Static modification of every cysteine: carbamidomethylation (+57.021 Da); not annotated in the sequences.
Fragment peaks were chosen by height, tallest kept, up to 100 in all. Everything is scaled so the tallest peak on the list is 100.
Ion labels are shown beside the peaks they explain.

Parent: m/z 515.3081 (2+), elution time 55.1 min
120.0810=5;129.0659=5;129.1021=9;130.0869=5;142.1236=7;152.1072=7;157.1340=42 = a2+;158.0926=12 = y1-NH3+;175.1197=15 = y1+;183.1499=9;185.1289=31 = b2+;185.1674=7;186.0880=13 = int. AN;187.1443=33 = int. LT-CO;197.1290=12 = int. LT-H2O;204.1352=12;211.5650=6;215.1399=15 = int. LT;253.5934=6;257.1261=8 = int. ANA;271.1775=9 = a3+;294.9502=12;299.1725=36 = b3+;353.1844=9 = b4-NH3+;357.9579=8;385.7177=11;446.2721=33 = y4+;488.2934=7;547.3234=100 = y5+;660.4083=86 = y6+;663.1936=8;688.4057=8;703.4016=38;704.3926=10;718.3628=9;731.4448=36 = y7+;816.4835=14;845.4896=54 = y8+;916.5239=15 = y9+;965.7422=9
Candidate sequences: {"LANALTSALR": 0.99}
Molecular formula: C44H80N14O14
Precursor mass error: +3.7 ppm
Matched intensity: 72%
Bond coverage: 7 of 9
Protein match: Transmembrane protein 33 (TMEM33, P57088)
Location: 60-69
Order not fixed by the main ion series: S7-L9

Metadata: Organism(s): Homo sapiens. Fragmentation method: HCD.